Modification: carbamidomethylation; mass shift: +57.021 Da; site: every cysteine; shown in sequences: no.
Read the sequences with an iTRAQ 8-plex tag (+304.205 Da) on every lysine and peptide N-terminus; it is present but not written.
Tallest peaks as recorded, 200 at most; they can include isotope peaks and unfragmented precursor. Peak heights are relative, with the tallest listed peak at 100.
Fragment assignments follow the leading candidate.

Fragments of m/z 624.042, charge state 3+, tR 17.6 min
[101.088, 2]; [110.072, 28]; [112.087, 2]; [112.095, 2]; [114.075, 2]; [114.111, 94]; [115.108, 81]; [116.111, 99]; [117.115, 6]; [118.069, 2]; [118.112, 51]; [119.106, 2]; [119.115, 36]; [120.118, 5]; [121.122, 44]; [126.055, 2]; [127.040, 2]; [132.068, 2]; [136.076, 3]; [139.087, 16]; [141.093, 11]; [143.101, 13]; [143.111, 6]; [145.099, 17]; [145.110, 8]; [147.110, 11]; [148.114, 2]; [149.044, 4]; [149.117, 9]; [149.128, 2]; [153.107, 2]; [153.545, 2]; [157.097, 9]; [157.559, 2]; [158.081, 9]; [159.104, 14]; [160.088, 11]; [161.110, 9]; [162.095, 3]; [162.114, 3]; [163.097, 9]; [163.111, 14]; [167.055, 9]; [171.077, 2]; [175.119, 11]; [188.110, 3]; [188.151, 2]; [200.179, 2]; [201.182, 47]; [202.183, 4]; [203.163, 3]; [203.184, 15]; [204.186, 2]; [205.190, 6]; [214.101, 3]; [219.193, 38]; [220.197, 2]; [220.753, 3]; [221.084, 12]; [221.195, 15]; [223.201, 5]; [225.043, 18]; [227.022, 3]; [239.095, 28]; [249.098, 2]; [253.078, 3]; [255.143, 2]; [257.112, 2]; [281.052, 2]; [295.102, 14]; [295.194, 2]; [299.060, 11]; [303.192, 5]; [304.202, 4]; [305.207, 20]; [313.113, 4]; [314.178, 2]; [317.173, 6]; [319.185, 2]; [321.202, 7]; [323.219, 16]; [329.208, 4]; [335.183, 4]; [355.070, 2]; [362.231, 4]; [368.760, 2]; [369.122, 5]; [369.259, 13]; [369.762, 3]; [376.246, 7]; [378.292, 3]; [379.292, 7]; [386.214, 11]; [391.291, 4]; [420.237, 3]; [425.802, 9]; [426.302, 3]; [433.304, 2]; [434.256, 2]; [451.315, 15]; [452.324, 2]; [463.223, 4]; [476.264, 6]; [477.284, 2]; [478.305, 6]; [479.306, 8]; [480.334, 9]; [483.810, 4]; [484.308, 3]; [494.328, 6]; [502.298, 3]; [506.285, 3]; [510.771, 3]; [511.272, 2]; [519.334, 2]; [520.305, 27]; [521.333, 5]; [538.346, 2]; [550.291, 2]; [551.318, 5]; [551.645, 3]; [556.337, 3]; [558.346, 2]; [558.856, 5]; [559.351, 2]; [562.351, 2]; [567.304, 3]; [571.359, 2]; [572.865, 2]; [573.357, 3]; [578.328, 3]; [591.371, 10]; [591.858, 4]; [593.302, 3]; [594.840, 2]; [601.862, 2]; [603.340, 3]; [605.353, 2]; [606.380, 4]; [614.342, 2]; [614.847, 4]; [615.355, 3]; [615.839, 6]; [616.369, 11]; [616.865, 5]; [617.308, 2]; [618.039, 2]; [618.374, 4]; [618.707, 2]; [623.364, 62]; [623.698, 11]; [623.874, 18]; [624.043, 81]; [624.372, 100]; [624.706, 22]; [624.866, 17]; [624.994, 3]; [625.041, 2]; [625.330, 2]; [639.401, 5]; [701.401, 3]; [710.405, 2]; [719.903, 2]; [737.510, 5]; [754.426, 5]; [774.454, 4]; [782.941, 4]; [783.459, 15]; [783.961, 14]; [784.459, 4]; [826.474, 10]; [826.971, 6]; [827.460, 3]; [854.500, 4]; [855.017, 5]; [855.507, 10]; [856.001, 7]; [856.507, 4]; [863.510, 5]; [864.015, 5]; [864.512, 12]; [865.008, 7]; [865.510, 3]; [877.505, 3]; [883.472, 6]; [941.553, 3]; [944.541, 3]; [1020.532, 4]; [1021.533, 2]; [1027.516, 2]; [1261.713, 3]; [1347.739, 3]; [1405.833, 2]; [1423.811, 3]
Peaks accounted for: 451.32: y1 +K, 639.40: y3 +ST, 754.43: y4 +D, 883.47: y5 +E, 1020.53: y6 +H, 510.77: y6^2, 567.30: y7^2 +L, 737.51: b1 +K, 369.26: b1^2, 425.80: b2^2 +L, 494.33: b3^2 +H, 558.86: b4^2 +E, 616.37: b5^2 +D, 710.41: b7^2 +ST, 701.40: b7-H2O^2, 618.04: precursor-H2O^3, 618.37: precursor-NH3^3, 624.04: precursor^3, 110.07: immonium H, 114.11: reporter, 115.11: reporter, 116.11: reporter, 117.12: reporter, 118.11: reporter, 119.11: reporter, 119.12: reporter, 120.12: reporter, 121.12: reporter, 369.76: b1^2 13C, 426.30: b2^2 13C, 511.27: y6^2 13C, 616.87: b5^2 13C, 618.71: precursor-NH3^3 13C, 624.37: precursor^3 13C, 624.71: precursor^3 13C2, 625.04: precursor^3 13C3, 1021.53: y6 13C
Shortlist: {"KLHEDSTK": 0.90}
PTMs: only the fixed ones
Chemical formula: C61[13C]21H140N21[15N]3O24
Intensity explained: 43%

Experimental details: The sample under study is from Penaeus vannamei. Experimental condition: material: hepatopancreas; treatment: white spot syndrome virus infection; time: 12 h post infection. Protein digestion was performed with trypsin. Acquisition was done on Q Exactive HF.